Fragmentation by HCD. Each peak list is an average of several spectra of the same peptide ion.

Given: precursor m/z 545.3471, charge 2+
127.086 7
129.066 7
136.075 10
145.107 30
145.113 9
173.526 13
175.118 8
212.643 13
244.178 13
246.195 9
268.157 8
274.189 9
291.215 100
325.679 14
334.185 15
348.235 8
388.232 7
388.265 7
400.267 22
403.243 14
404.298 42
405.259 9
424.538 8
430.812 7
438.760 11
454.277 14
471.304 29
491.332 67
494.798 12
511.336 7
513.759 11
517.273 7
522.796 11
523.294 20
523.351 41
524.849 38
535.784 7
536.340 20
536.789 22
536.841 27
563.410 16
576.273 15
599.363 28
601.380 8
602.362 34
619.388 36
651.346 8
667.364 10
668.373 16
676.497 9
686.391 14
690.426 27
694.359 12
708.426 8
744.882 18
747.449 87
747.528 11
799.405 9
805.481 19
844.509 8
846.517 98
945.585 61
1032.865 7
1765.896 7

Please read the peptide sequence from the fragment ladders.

At charge 2+, a precursor m/z of 545.3471 gives a neutral mass of 1088.680 Da.

The y-ion series, read from the C-terminus, with a start of 19.018 (water plus a proton):
y1 291.215: +272.197 = K(+144.10)
y2 404.298: +113.083 = L/I
y3 491.332: +87.034 = S
y4 619.388: +128.056 = Q
y5 690.426: +71.038 = A
y6 747.449: +57.023 = G
y7 846.517: +99.068 = V
Delta (MH+ - last y): 243.17 = V with the terminal +144.10

Starting from a proton (1.007), the b series reads from the N-terminus:
b1 244.178: +243.171 = V with the terminal +144.10
b 400.267: +156.089 = a gap consistent with R, or G + V
b 471.304: +71.037 = A
b 599.363: +128.059 = Q
b 686.391: +87.028 = S
Going from the last b ion to the whole peptide (MH+ minus water): 385.29 = a gap consistent with K(+144.10) + L/I

Record: peptide [iTRAQ4plex]-VVGAQSLK[iTRAQ4plex], matched; mass 1088.680 Da, calculated. The masses do not tell L from I, so that choice is not read from the ladders.

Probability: 0.99
Fragment ions: int. GA (129.066), intact tag (145.107), b1 (244.178), y1-NH3 (274.189), y1 (291.215), b3 (400.267), y2 (404.298), b4 (471.304), y3 (491.332), p-H2O 2+ (536.340), p-H2O 2+ 13C (536.841), b5 (599.363), y4-H2O (601.380), y4-NH3 (602.362), y4 (619.388), b6 (686.391), y5 (690.426), y6 (747.449), y7 (846.517)